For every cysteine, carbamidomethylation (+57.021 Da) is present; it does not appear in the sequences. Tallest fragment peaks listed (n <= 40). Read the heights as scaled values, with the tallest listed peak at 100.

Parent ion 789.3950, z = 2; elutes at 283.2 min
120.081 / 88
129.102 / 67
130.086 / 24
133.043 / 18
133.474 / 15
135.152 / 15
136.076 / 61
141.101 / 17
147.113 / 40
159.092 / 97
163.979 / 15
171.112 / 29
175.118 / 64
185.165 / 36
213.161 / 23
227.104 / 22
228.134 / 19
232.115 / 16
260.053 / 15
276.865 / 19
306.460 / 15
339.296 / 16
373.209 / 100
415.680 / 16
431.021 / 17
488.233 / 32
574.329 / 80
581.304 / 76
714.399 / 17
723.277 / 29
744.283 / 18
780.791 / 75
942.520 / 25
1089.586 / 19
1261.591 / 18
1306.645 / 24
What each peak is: 373.209 = y3, 120.081 = imm F, 129.102 = y1-H2O, 147.113 = y1, 488.233 = y4, 171.112 = b2, 942.520 = y8, 1306.645 = y11, 130.086 = y1-NH3, 1089.586 = y9, 133.043 = imm C(cam), 714.399 = y6
Suggested sequence: IGTGCFDLLLDPEK (confident, 99%)
Modified residues: only the fixed ones | Molecular formula: C70H112N16O23S | Theoretical neutral mass: 1576.7807 Da | Precursor error: -3.3 ppm | Explained intensity: 38% | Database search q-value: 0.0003 | Source protein: DNA-directed RNA polymerase subunit (TRIADDRAFT_49721, B3RM26) | Location: 1445-1458

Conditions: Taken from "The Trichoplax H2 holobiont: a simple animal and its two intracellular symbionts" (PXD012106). Sampled organism(s): Trichoplax sp. H2. Recorded for this sample: material: whole animals. The peptides come from proteins digested with trypsin. Acquired on Q Exactive with HCD.